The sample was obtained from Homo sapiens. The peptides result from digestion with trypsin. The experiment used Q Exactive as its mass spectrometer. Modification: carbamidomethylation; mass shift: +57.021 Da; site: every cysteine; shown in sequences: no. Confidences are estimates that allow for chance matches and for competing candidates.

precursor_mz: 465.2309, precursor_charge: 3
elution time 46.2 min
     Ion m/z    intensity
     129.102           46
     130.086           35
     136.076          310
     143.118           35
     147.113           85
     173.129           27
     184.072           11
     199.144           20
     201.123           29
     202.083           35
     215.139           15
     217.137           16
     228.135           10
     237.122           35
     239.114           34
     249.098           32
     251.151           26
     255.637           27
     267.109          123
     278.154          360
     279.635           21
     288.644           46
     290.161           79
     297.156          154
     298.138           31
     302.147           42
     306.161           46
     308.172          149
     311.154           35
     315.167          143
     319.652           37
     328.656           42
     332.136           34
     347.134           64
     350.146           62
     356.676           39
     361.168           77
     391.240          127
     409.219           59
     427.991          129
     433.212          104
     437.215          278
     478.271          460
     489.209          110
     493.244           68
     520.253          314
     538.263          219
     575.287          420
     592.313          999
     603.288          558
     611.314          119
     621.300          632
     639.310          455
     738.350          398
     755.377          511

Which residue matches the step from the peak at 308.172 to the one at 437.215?
Gap: 129.043 | Match: glutamate (E) | Residue mass: 129.043

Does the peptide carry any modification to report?
No, none.

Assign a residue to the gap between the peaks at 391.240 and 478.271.
Gap: 87.031 | Match: serine (S) | Residue mass: 87.032

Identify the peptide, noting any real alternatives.
GIHETTYNSIMK
Assignment confidence: very strong

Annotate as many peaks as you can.
y5 = 592.313; b6-H2O = 621.300; y10-H2O 2+ = 603.288; y6 = 755.377; y4 = 478.271; b6 = 639.310; y5-NH3 = 575.287; y6-NH3 = 738.350; y2 = 278.154; b5-H2O = 520.253; imm(Y) = 136.076; b4 = 437.215; b5 = 538.263; NSI-H2O internal = 297.156; b3 = 308.172; NSI internal = 315.167; y3 = 391.240; HE internal = 267.109; a6 = 611.314; y1 = 147.113; b3-H2O = 290.161; a4 = 409.219; y1-H2O = 129.102; NS internal = 202.083; a2 = 143.118; y1-NH3 = 130.086; b6-H2O 2+ = 311.154; HE-CO internal = 239.114; HE-H2O internal = 249.098; SI internal = 201.123; SI-CO internal = 173.129; IH internal = 251.151; NS-H2O internal = 184.072